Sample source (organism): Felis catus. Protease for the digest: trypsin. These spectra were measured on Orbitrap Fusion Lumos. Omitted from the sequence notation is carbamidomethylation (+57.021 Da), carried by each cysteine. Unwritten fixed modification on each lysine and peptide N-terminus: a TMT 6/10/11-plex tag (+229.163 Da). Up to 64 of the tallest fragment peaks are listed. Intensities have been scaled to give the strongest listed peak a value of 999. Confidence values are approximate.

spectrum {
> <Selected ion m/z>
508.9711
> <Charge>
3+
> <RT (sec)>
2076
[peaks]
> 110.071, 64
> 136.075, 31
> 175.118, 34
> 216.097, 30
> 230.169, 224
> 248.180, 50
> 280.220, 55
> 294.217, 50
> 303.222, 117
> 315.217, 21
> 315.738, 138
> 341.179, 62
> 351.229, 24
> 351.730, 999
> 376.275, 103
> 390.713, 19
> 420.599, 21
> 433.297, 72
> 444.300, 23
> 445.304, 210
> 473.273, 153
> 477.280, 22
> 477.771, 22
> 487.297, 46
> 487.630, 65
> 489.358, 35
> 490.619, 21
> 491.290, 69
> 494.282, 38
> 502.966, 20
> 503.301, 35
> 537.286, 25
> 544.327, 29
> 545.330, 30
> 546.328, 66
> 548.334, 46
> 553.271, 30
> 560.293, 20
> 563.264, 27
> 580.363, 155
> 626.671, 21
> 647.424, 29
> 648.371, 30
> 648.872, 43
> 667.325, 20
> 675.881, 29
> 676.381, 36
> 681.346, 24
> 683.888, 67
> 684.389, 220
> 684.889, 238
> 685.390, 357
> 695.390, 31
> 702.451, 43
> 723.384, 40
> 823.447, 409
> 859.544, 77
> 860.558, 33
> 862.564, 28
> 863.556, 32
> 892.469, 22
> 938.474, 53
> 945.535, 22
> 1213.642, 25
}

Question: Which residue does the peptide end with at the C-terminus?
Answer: Lysine, i.e. K.

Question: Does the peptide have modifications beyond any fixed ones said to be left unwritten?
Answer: No reportable modification.

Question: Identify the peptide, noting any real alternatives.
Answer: KDGADFGK (near certain, 99%)

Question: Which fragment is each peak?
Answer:
m/z 230.169: cleaved tag
m/z 294.217: b1 2+
m/z 351.730: b2 2+
m/z 376.275: y1
m/z 433.297: y2
m/z 473.273: b5 2+
m/z 502.966: p-H2O 3+
m/z 503.301: p-H2O 3+ isotope
m/z 580.363: y3
m/z 695.390: y4
m/z 702.451: b2
m/z 823.447: y6
m/z 938.474: y7
m/z 945.535: b5